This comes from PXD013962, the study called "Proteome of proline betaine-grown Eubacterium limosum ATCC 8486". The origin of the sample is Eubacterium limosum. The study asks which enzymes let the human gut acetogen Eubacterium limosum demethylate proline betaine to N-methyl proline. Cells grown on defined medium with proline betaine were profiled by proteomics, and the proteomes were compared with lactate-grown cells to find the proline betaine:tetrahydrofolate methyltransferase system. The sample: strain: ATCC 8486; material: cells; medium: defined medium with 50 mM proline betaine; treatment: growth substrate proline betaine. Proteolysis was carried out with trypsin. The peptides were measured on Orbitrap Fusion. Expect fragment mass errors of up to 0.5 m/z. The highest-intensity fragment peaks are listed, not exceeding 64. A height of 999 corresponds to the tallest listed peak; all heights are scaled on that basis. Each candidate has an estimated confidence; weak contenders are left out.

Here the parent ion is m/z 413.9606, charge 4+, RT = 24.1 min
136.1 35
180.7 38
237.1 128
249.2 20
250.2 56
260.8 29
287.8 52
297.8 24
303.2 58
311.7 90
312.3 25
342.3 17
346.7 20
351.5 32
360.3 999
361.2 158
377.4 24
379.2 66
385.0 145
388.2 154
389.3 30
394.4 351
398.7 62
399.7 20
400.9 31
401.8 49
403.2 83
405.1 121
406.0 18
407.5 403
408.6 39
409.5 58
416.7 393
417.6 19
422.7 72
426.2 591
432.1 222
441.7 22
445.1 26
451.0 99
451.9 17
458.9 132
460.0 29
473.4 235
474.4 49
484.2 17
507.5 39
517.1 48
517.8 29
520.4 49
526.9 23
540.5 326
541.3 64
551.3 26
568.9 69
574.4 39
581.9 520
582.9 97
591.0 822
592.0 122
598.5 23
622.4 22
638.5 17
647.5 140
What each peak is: 303.2 y2 +QR, 360.3 y3 +G, 473.4 y4 +L, 237.1 y4(2+), 574.4 y5 +T, 451.0 y7(2+) +YY, 622.4 b6, 311.7 b6(2+), 458.9 b8(2+) +MY, 540.5 b9(2+) +Y, 591.0 b10(2+) +T, 394.4 b10(3+), 647.5 b11(2+) +L, 432.1 b11(3+), 581.9 b10-H2O(2+), 136.1 imm(Y), 361.2 y3 isotope, 474.4 y4 isotope
Best candidate: GKHEGLMYYTLGQR
Confidence: 99%
PTMs: none
Molecular formula: C73H113N21O21S
Theoretical neutral mass: 1651.8141 Da
Share of listed intensity explained: 57%
Precursor neutral mass: 1651.813 Da
Order not shown by the fragments: G1-L6, Q13-R14